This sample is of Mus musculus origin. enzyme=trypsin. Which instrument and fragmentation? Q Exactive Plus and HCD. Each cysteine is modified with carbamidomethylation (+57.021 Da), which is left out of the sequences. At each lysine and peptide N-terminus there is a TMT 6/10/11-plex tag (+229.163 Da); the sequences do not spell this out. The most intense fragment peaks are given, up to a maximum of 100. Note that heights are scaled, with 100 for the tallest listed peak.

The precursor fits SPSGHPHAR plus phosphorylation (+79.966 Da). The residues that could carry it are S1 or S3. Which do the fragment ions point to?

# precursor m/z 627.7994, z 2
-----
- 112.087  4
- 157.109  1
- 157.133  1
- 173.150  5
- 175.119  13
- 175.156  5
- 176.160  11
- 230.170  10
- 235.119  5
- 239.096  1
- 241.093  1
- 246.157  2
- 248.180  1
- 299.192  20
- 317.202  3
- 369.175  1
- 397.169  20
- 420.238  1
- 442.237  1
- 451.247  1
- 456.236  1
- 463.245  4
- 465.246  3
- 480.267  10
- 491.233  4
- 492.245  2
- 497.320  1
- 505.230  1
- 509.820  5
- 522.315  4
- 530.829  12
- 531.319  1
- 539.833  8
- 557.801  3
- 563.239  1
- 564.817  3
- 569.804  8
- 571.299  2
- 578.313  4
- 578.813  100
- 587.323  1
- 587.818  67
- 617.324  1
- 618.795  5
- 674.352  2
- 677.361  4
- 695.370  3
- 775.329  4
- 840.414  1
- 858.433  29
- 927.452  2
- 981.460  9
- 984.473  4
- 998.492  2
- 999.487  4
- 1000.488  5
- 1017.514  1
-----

Site: S1. Peptide: S(+79.97)PSGHPHAR. On the basis of b1 at 397.169 and y8 at 858.433, the site that fits is S1, not S3.

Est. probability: 0.99
Fragment matches: 175.119 (y1), 246.157 (y2), 480.267 (y4), 617.324 (y5), 674.352 (y6), 858.433 (y8), 397.169 (b1), 775.329 (b5), 505.230 (b7^2), 157.109 (y1-18), 463.245 (y4-17), 840.414 (y8-18), 563.239 (b3-18), 677.361 (b5-98), 456.236 (b7-98^2), 369.175 (a1), 578.813 (precursor-98^2), 618.795 (precursor-18^2), 235.119 (internal HP), 112.087 (imm. R-17), 230.170 (tag ion)